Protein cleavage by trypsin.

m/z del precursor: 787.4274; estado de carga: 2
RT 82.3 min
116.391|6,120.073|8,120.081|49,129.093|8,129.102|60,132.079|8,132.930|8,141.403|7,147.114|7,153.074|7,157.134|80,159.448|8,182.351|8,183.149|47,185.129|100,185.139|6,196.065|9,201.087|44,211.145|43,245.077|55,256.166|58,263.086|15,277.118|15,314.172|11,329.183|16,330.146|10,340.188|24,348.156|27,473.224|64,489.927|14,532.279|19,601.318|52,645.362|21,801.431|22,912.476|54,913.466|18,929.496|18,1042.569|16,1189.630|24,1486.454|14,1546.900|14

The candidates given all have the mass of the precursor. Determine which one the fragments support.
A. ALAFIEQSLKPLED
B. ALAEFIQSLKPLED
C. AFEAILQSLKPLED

B fits best.

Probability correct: 99%
Assignments:
263.086  y2
473.224  y4
601.318  y5
801.431  y7
929.496  y8
1042.569  y9
1189.630  y10
185.129  b2
256.166  b3
532.279  b5
645.362  b6
245.077  y2-H2O
912.476  y8-NH3
157.134  a2
183.149  int. PL-CO
201.087  int. AE
211.145  int. PL
277.118  int. EF
314.172  int. LAE
329.183  int. IQS
330.146  int. AEF-H2O
340.188  int. PLE
348.156  int. AEF
120.081  Imm-F
913.466  y8-NH3 M+1